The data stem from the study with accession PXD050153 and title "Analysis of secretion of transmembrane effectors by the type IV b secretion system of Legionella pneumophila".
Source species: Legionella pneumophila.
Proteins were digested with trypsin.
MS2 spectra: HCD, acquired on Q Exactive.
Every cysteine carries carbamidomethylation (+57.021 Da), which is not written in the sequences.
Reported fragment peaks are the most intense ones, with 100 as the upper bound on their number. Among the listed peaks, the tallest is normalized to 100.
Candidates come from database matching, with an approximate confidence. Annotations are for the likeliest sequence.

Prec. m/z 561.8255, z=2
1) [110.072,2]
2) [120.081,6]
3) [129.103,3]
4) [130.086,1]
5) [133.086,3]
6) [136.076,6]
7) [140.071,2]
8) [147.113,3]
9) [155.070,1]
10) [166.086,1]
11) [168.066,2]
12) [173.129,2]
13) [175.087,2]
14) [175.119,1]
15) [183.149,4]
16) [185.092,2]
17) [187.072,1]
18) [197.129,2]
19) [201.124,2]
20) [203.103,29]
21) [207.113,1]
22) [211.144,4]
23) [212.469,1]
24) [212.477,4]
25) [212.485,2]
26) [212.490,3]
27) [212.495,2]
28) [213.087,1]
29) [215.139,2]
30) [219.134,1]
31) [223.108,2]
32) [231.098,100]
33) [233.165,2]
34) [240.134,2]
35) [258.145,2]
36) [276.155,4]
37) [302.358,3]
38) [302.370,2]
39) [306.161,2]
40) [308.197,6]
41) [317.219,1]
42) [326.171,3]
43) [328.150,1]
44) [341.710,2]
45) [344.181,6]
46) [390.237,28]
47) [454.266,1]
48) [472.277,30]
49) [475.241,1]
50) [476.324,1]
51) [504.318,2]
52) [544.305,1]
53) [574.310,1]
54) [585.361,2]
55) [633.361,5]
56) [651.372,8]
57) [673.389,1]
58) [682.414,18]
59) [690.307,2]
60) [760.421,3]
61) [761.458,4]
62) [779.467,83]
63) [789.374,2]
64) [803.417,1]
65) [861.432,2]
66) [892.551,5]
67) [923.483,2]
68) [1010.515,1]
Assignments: 147.113: y1 +K; 276.155: y2 +E; 472.277: y4 +PV; 585.361: y5 +I; 682.414: y6 +P; 341.710: y6++; 779.467: y7 +P; 390.237: y7++; 892.551: y8 +I; 231.098: b2 +TE; 344.181: b3 +I; 651.372: b6 +PPI; 129.103: y1-H2O; 130.086: y1-NH3; 258.145: y2-H2O; 454.266: y4-H2O; 761.458: y7-H2O; 213.087: b2-H2O; 326.171: b3-H2O; 633.361: b6-H2O; 203.103: a2; 183.149: internal-IP-CO; 197.129: internal-PV; 211.144: internal-IP; 308.197: internal-IPP; 504.318: internal-PPIPV
Rank 1: TEIPPIPVEK
Conf.: 99%
Elemental formula: C52H87N11O16 | Monoisotopic mass: 1121.6332 Da | Intensity explained: 81% | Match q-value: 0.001 | Precursor neutral mass: 1121.636 Da | Order not shown by the fragments: T1-E2, P7-V8